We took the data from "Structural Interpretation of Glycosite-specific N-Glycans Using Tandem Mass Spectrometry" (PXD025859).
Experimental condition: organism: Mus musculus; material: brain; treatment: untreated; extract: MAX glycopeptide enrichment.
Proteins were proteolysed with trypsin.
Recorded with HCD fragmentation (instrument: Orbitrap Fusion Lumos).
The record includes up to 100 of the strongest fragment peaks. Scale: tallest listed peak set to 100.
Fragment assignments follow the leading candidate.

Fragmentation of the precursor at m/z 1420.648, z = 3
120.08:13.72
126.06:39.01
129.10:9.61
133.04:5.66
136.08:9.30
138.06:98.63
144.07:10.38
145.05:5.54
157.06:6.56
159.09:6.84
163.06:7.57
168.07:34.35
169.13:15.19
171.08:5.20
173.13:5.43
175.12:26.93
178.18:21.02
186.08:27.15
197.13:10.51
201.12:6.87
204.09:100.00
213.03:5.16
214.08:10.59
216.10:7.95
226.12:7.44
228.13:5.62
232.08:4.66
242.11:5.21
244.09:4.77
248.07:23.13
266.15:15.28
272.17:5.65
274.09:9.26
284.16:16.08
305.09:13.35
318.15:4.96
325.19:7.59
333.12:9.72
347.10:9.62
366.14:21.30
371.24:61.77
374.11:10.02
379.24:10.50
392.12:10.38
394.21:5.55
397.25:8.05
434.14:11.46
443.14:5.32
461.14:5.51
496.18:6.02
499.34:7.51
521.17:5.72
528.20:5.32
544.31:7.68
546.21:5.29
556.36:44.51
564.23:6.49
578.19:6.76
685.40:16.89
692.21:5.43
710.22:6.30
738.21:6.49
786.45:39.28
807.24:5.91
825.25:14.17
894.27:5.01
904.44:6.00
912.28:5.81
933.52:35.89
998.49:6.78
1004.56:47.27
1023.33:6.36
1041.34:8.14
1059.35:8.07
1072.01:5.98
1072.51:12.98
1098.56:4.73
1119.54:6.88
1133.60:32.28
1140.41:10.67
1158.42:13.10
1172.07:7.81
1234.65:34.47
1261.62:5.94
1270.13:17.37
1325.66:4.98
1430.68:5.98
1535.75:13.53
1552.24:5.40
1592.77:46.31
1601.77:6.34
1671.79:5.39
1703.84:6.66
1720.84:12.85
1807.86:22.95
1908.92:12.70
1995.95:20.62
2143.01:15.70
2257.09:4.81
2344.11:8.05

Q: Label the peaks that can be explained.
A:
y1 +R: 175.12
y3 +PV: 371.24
y4 +K: 499.34
y5 +G: 556.36
y6 +E: 685.40
y7 +T: 786.45
y8 +F: 933.52
y9 +A: 1004.56
y10 +E: 1133.60
y11 +T: 1234.65
y13 +DW: 1535.75
y14 +G: 1592.77
y15 +Q: 1720.84
y16 +S: 1807.86
y16++: 904.44
y17 +T: 1908.92
y18 +S: 1995.95
y18++: 998.49
y19 +F: 2143.01
y19++: 1072.01
y21++ +SI: 1172.07
y23++ +PV: 1270.13
b2 +SC[Carbamidomethyl]: 248.07
b3 +G: 305.09
b4 +S: 392.12
b7 +SC[Carbamidomethyl]A: 710.22
b8 +D: 825.25
b9 +S: 912.28
b10 +F: 1059.35
b11 +V: 1158.42
y23-NH3++: 1261.62
y24-NH3++: 1325.66
b4-H2O: 374.11
b5-H2O: 461.14
b7-H2O: 692.21
b8-H2O: 807.24
b9-H2O: 894.27
b10-H2O: 1041.34
b11-H2O: 1140.41
int. PV-CO: 169.13
int. SI-CO: 173.13
int. PV: 197.13
int. SI: 201.12
int. SQ: 216.10
int. QP: 226.12
int. C[Carbamidomethyl]A: 232.08
int. PVS-H2O: 266.15
int. PVS: 284.16
int. QPV: 325.19
int. C[Carbamidomethyl]AD: 347.10
int. PVSI: 397.25
int. SC[Carbamidomethyl]AD: 434.14
int. PVSIF: 544.31
Imm-F: 120.08
Imm-C(cam): 133.04
Imm-W: 159.09
y19++ isotope: 1072.51

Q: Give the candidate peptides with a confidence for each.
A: SC[Carbamidomethyl]GSSC[Carbamidomethyl]ADSFVSSSSSQPVSIFSTSQGDWTEAFTEGKPVR (confidence 90%)

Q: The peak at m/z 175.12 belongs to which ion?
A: The peak at m/z 175.12 is y1: the last residue (R), charge 1+.

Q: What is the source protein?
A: Isoform 5 of Reticulon-3 (Rtn3, Q9ES97-5, Mus musculus), residues 42 to 81.

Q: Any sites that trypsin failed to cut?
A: None present.

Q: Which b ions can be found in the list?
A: b2, b3, b4, b7, b8, b9, b10 and b11.